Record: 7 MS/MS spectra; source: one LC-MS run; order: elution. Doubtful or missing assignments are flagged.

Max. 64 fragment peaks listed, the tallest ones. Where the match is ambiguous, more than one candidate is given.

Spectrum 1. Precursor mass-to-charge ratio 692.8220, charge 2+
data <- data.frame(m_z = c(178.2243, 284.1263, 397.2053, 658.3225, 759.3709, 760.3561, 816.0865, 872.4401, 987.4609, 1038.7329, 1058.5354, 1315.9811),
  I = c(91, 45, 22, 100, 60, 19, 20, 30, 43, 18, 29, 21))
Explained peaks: y6 (658.3225), y7 (759.3709), internal PAD (284.1263), y9 (987.4609), y8 (872.4401), internal PADL (397.2053)
Peptide: DNPADLTPDEAAR
Confidence in the match: fairly high
Theoretical neutral mass: 1383.6266 Da
Mass error: +2.0 ppm
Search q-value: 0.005
Residues the ladder does not order: D1-A4, P8-R13

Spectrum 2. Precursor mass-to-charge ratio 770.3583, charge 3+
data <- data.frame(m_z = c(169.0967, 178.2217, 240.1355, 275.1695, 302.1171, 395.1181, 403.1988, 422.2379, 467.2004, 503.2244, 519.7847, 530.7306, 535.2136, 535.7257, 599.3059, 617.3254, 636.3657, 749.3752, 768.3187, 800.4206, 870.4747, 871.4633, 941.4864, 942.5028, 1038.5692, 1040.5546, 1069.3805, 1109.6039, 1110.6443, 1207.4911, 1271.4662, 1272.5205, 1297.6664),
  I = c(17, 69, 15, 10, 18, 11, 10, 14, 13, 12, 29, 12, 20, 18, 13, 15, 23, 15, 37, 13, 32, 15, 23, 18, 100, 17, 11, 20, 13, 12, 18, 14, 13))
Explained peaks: y9 (1038.5692), b8 (768.3187), y7 (870.4747), y9²⁺ (519.7847), y5 (636.3657), y10 (1109.6039), b11²⁺ (535.2136), internal PGM(ox) (302.1171), internal AP (169.0967), internal APA (240.1355), y3 (422.2379), b5 (467.2004), y12 (1297.6664), y2 (275.1695), internal PAAY (403.1988)
Peptide: ANSGHPGM(ox)PM(ox)GMAPAAYTLFQK
Confidence in the match: fairly high
Theoretical neutral mass: 2308.0439 Da
Mass error: +4.0 ppm
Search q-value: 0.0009
Residues the ladder does not order: A1-H5, P6-M8, P9-M10, P14-A15, A16-Y17, T18-L19, Q21-K22

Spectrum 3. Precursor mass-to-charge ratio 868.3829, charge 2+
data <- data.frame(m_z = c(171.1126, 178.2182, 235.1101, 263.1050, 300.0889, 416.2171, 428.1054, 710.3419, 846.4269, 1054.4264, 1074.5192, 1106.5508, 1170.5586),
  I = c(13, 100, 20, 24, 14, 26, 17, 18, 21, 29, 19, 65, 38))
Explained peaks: y10-CH4SO (1106.5508), y10 (1170.5586), y4 (416.2171), b2 (263.1050), a2 (235.1101)
Peptide: FDSDTPYSIM(ox)FGPDK
Confidence in the match: low

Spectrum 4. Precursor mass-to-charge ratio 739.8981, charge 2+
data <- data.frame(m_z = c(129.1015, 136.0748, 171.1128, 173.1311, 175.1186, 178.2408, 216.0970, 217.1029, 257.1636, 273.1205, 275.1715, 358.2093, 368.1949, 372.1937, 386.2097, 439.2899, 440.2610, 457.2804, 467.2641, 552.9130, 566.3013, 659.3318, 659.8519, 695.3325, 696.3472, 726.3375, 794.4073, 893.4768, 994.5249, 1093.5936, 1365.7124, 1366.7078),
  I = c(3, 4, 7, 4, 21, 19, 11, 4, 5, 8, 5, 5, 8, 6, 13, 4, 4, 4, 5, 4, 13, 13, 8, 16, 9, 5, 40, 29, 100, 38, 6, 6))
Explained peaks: y8 (994.5249), y6 (794.4073), y9 (1093.5936), y7 (893.4768), y1 (175.1186), y5 (695.3325), y4 (566.3013), b4 (386.2097), internal SQ (216.0970), y2-NH3 (273.1205), b4-H2O (368.1949), b2 (171.1128), y12 iso1 (1366.7078), y12 (1365.7124), a4 (358.2093), b5-H2O (467.2641), immonium Y (136.0748), internal SQ iso1 (217.1029)
Peptide: LGSQVTVVEYLDR
Confidence in the match: high
Theoretical neutral mass: 1477.7777 Da
Mass error: +2.7 ppm
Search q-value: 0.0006
Residues the ladder does not order: S3-Q4, Y10-D12

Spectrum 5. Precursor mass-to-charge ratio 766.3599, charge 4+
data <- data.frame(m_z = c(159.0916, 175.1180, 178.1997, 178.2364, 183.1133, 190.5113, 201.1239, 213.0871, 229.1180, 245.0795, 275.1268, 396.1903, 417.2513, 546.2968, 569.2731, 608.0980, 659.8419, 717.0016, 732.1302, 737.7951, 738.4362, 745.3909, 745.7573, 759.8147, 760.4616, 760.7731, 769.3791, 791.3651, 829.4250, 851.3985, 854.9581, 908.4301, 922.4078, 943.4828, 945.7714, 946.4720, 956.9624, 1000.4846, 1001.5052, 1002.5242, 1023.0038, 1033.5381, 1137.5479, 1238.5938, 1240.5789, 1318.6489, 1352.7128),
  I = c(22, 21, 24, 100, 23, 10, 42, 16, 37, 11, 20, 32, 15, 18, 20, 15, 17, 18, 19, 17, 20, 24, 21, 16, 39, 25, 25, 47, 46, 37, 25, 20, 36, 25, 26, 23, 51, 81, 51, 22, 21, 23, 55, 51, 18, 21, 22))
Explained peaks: y8 (1000.4846), y9 (1137.5479), y10 (1238.5938), y15²⁺ (956.9624), y6 (829.4250), a2 (201.1239), b2 (229.1180), y12²⁺ (769.3791), immonium W (159.0916), y1 (175.1180), y14²⁺ (908.4301), y9²⁺ (569.2731), y4 (546.2968), y3 (417.2513)
Peptide: LDPEGHQLEMPDYWLTHGNPWEIER
Confidence in the match: fairly high
Theoretical neutral mass: 3061.4029 Da
Mass error: +2.5 ppm
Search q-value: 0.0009
Residues the ladder does not order: L1-D2, P3-M10, D12-Y13, W14-L15, G18-N19, P20-W21, I23-E24

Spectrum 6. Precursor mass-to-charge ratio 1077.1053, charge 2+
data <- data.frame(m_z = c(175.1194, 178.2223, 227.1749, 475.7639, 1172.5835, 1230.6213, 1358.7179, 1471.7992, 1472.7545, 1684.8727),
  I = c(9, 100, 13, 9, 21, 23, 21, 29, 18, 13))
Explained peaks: y12 (1471.7992), y10 (1230.6213), y11 (1358.7179), y14 (1684.8727), b2 (227.1749), y1 (175.1194)
Peptide: LIIENVLKEENLEVVGWR
Confidence in the match: fairly high
Theoretical neutral mass: 2152.1892 Da
Mass error: +3.2 ppm
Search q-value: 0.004
Residues the ladder does not order: I3-E4, N5-V6, E9-W17

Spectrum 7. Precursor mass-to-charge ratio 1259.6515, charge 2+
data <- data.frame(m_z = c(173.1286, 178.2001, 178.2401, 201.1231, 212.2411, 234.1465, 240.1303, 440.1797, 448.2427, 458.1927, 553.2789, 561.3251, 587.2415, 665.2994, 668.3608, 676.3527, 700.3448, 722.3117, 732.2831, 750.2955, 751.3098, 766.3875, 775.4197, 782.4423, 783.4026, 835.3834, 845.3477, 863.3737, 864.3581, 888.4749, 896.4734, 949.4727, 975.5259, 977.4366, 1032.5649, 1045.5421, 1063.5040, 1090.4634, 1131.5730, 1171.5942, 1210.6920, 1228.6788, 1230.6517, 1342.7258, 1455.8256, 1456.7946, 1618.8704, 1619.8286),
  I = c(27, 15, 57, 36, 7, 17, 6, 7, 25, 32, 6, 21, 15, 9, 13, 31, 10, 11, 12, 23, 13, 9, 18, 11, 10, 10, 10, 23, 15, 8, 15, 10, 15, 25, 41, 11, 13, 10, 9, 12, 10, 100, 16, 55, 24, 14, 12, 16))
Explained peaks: y12 (1228.6788), y13 (1342.7258), y10 (1032.5649), b2 (201.1231), internal PTSGD (458.1927), y6 (676.3527), a2 (173.1286), y14 (1455.8256), y5 (561.3251), y7 (775.4197), y2 (234.1465), y9 (975.5259), b10 (1063.5040), y15 (1618.8704)
Peptide: TVLPTSGDEYINPVGSLVDVDISK
Confidence in the match: fairly high
Theoretical neutral mass: 2517.2850 Da
Mass error: +1.4 ppm
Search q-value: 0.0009
Residues the ladder does not order: T1-V2, L3-E9, P13-V14, S16-L17, V20-I22, S23-K24

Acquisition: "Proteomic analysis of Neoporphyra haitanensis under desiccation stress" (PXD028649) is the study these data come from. The sample is from Pyropia haitanensis. Sample conditions: material: thalli; treatment: hydrated (control). The peptides result from digestion with trypsin. Spectra were recorded on Orbitrap Fusion Lumos using HCD fragmentation.